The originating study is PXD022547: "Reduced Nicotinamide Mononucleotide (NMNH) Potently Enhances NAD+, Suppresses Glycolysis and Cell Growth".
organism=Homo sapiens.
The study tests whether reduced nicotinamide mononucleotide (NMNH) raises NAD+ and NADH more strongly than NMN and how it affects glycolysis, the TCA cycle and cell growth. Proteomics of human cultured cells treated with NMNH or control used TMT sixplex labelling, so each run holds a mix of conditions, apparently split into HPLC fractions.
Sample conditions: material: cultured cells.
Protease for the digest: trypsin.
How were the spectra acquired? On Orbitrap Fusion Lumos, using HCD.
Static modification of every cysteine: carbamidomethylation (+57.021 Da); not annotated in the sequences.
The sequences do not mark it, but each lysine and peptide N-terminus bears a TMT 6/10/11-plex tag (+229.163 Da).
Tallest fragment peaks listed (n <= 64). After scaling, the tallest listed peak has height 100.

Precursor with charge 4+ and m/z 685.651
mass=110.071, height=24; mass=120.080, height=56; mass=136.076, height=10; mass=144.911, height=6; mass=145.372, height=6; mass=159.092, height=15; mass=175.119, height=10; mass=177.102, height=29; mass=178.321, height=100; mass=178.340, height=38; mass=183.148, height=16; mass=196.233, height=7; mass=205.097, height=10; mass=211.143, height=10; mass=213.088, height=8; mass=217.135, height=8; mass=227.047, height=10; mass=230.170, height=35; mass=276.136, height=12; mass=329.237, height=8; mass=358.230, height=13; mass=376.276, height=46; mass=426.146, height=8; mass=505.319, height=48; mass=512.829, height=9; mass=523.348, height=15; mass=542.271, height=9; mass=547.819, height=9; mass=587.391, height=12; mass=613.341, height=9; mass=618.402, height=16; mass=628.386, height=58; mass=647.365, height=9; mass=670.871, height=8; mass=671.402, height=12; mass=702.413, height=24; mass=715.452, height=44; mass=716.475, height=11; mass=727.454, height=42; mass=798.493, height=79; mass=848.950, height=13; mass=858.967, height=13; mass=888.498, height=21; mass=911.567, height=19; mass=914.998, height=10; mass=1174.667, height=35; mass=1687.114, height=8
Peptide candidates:
#1 VLADVAIIFSGLHPTNFPIEK (confident)
Calculated monoisotopic mass: 2738.5777 Da
Matched intensity: 56%
Backbone bonds with an ion: 10 of 20
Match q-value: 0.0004
Protein: RNA polymerase II subunit A C-terminal domain phosphatase (CTDP1, Q9Y5B0)
Residues: 633-653
Taxon: Homo sapiens
Annotated peaks:
376.276: y1
505.319: y2
618.402: y3
715.452: y4
358.230: y4²⁺
1174.667: y8
914.998: y14²⁺
329.237: b1
628.386: b4
727.454: b5
798.493: b6
911.567: b7
647.365: y9-H2O²⁺
183.148: int. PI-CO
211.143: int. PI
110.071: H immonium
120.080: F immonium
230.170: tag ion